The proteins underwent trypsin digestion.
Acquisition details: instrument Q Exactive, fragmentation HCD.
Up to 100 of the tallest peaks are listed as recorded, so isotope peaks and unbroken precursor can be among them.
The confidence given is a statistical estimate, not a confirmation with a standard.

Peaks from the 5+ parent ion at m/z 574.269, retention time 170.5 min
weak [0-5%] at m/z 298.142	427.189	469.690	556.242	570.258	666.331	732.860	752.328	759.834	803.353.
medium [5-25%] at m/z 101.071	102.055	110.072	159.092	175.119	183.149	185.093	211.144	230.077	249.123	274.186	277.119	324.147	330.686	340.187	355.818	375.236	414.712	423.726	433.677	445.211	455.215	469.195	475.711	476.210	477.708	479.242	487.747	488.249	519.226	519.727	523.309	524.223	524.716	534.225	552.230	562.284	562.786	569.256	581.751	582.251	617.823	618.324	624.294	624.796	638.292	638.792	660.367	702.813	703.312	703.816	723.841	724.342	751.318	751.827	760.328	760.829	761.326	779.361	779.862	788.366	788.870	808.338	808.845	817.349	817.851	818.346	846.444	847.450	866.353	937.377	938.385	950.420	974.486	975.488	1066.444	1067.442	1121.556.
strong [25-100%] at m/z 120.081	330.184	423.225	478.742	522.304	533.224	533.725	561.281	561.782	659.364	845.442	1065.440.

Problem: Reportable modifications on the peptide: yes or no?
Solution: Nope.

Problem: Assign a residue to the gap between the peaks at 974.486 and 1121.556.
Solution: For a gap of 147.070, the match is phenylalanine (F), with residue mass 147.068.

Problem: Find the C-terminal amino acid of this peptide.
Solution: It is arginine (R).

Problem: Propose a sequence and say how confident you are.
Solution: DPTDHYHAQPLEDNLFEWHFTVR - 0.99

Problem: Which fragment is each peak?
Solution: 175.119 y1 +R; 274.186 y2 +V; 375.236 y3 +T; 522.304 y4 +F; 659.364 y5 +H; 330.184 y5++; 845.442 y6 +W; 423.225 y6++; 974.486 y7 +E; 487.747 y7++; 1121.556 y8 +F; 561.281 y8++; 617.823 y9++ +L; 433.677 b7++; 937.377 b8 +A; 469.195 b8++; 1065.440 b9 +Q; 533.224 b9++; 355.818 b9+++; 581.751 b10++ +P; 638.292 b11++ +L; 702.813 b12++ +E; 760.328 b13++ +D; 817.349 b14++ +N; 414.712 y6-NH3++; 478.742 y7-H2O++; 666.331 y10-NH3++; 723.841 y11-NH3++; 788.366 y12-NH3++; 524.223 b9-H2O++; 524.716 b9-NH3++; 751.318 b13-H2O++; 808.338 b14-H2O++; 185.093 a2; 183.149 int. PL-CO; 211.144 int. PL; 230.077 int. DN; 249.123 int. FT; 277.119 int. FE; 324.147 int. WH; 340.187 int. PLE; 455.215 int. PLED; 569.256 int. PLEDN; 101.071 imm(Q); 102.055 imm(E); 110.072 imm(H); 120.081 imm(F); 159.092 imm(W); 330.686 y5++ iso1; 423.726 y6++ iso1; 479.242 y7-H2O++ iso1; 488.249 y7++ iso1; 523.309 y4 iso1; 533.725 b9++ iso1; 534.225 b9++ iso2; 561.782 y8++ iso1; 562.284 y8++ iso2; 562.786 y8++ iso3; 570.258 int. PLEDN iso1; 582.251 b10++ iso1; 618.324 y9++ iso1; 638.792 b11++ iso1; 660.367 y5 iso1; 703.312 b12++ iso1; 703.816 b12++ iso2; 724.342 y11-NH3++ iso1; 760.829 b13++ iso1; 761.326 b13++ iso2; 788.870 y12-NH3++ iso1; 808.845 b14-H2O++ iso1; 817.851 b14++ iso1; 818.346 b14++ iso2; 846.444 y6 iso1; 847.450 y6 iso2; 938.385 b8 iso1; 975.488 y7 iso1; 1066.444 b9 iso1; 1067.442 b9 iso2

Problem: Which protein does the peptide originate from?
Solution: Ubiquitin-conjugating enzyme E2 J1 (UBE2J1, Q9Y385, Homo sapiens), residues 24 to 46 (not unique: other genes encoding it, 11).

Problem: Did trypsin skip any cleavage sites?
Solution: Zero.

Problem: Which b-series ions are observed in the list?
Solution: b7, b8, b9, b10, b11, b12, b13 and b14.

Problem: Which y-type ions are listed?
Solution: y1, y2, y3, y4, y5, y6, y7, y8 and y9.